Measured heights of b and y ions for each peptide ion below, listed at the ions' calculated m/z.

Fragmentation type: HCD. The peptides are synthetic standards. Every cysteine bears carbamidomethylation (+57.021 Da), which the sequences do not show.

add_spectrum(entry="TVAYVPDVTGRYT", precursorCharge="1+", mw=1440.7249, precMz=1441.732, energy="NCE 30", mz=np.array([201.1234, 272.1605, 435.2238, 439.2299, 496.2514, 534.2922, 597.2991, 696.3675, 908.4472, 1007.5156, 1159.6106, 1322.6740, 1340.6844]), intensity=np.array([4, 9, 19, 5, 6, 7, 4, 100, 19, 5, 20, 10, 27]), ion=["b2", "b3", "b4", "y3", "y4", "b5", "y5", "y6", "y8", "y9", "b11", "b12", "y12"])

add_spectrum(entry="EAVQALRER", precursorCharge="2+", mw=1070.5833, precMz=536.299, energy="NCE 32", mz=np.array([175.1190, 201.0870, 300.1554, 304.1616, 322.6956, 386.7249, 436.2591, 460.2627, 471.7776, 573.3467, 644.3839, 768.4363, 772.4424, 871.5108, 897.4789]), intensity=np.array([100, 49, 13, 13, 6, 15, 28, 5, 71, 9, 20, 16, 16, 7, 51]), ion=["y1", "b2", "b3", "y2", "y5++", "y6++", "y7++", "y3", "y8++", "y4", "y5", "b7", "y6", "y7", "b8"])

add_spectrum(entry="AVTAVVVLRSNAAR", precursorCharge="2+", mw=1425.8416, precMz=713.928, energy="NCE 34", mz=np.array([171.1128, 175.1190, 272.1605, 317.1932, 343.1976, 394.2303, 442.2660, 493.2987, 518.2681, 541.3344, 542.8329, 578.3515, 628.8753, 640.4028, 674.3693, 787.4533, 886.5217, 909.5880, 985.5901, 1252.7372]), intensity=np.array([29, 100, 43, 5, 41, 4, 29, 5, 16, 12, 5, 9, 14, 7, 4, 4, 6, 8, 7, 27]), ion=["b2", "y1", "b3", "y3", "b4", "y7++", "b5", "y9++", "y5", "b6", "y10++", "y11++", "y12++", "b7", "y6", "y7", "y8", "b9", "y9", "b13"])

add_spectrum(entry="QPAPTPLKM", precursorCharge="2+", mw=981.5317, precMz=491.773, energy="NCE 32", mz=np.array([150.0583, 226.1186, 278.1533, 343.6989, 391.2374, 394.2085, 417.2476, 488.2901, 495.2562, 589.3378, 686.3906, 705.3930, 757.4277, 833.4880]), intensity=np.array([42, 5, 82, 42, 7, 5, 12, 100, 5, 21, 40, 7, 36, 6]), ion=["y1", "b2", "y2", "y6++", "y3", "b4", "b8++", "y4", "b5", "y5", "y6", "b7", "y7", "b8"])

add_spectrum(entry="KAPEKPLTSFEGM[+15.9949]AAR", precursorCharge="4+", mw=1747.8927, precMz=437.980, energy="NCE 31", mz=np.array([159.1002, 175.1190, 200.1394, 232.6179, 246.1561, 261.1287, 297.1921, 317.1932, 326.1949, 382.7369, 426.2347, 433.2607, 464.2286, 476.7767, 521.2501, 550.3110, 554.3297, 614.8323, 643.3430, 662.3399, 764.4665, 865.5142, 952.5462]), intensity=np.array([1, 29, 20, 7, 29, 7, 1, 100, 1, 2, 8, 2, 12, 10, 29, 11, 5, 1, 8, 1, 1, 2, 1]), ion=["y3++", "y1", "b2", "y4++", "y2", "y5++", "b3", "y3", "b6++", "b7++", "b4", "b8++", "y4", "b9++", "y5", "b10++", "b5", "b11++", "b12++", "y12++", "b7", "b8", "b9"])

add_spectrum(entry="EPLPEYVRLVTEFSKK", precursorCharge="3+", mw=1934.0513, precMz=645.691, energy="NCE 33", mz=np.array([147.1128, 227.1026, 275.2078, 340.1867, 362.2398, 370.2029, 419.7371, 509.3082, 554.3297, 603.8639, 638.3508, 685.3956, 739.3985, 749.9169, 798.4432, 838.4669, 854.9852, 903.5117, 951.5510]), intensity=np.array([9, 14, 4, 2, 4, 1, 1, 5, 4, 8, 2, 23, 9, 22, 100, 1, 12, 1, 1]), ion=["y1", "b2", "y2", "b3", "y3", "y6++", "y7++", "y4", "y9++", "y10++", "y5", "y11++", "y6", "y12++", "y13++", "y7", "y14++", "y15++", "y8"])

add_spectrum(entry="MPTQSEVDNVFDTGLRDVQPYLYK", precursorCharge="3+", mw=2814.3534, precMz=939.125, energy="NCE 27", mz=np.array([147.1128, 229.1005, 310.1761, 330.1482, 423.2602, 458.2068, 545.2388, 586.3235, 674.2814, 676.3721, 683.3763, 726.8959, 773.3498, 784.4094, 811.4349, 857.9436, 888.3768, 907.4778, 953.4360, 964.4993, 1002.9702, 1022.0128, 1066.9995, 1071.5470, 1101.4882, 1136.0682, 1179.5842, 1197.0575, 1243.6135, 1253.5996, 1294.1373, 1342.6637, 1363.5835, 1452.7845, 1714.8799]), intensity=np.array([14, 14, 32, 22, 9, 22, 10, 3, 10, 3, 27, 52, 10, 5, 3, 16, 9, 7, 6, 38, 8, 48, 29, 38, 5, 46, 100, 14, 28, 12, 44, 13, 8, 5, 3]), ion=["y1", "b2", "y2", "b3", "y3", "b4", "b5", "y4", "b6", "y11++", "y5", "y12++", "b7", "y13++", "y6", "y14++", "b8", "y15++", "b17++", "y16++", "b18++", "y17++", "b19++", "y18++", "b10", "y19++", "y20++", "b21++", "y21++", "b22++", "y22++", "y23++", "b12", "y12", "y14"])

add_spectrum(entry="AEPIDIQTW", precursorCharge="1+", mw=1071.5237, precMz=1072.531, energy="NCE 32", mz=np.array([201.0870, 205.0972, 298.1397, 306.1448, 434.2034, 526.2507, 639.3348, 767.3934, 868.4411, 872.4512]), intensity=np.array([24, 56, 49, 44, 23, 71, 100, 20, 10, 52]), ion=["b2", "y1", "b3", "y2", "y3", "b5", "b6", "b7", "b8", "y7"])

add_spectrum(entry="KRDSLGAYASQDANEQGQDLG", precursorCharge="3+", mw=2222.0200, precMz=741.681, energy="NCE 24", mz=np.array([189.1234, 300.6768, 304.1503, 329.1876, 364.7061, 400.2303, 446.2378, 481.7563, 489.2303, 525.2723, 589.3016, 617.2889, 646.8151, 682.3337, 728.4050, 739.3552, 803.8764, 860.3745, 867.9057, 891.4683, 896.4164, 960.4457, 1017.9592, 1261.5292]), intensity=np.array([9, 1, 3, 1, 6, 1, 9, 11, 1, 2, 5, 1, 5, 7, 1, 9, 16, 1, 27, 1, 10, 15, 100, 1]), ion=["y2", "b5++", "y3", "b6++", "b7++", "b3", "b8++", "b9++", "y5", "b10++", "b11++", "y6", "b12++", "b13++", "b7", "b14++", "b15++", "y8", "b16++", "b8", "b17++", "b18++", "b19++", "y12"])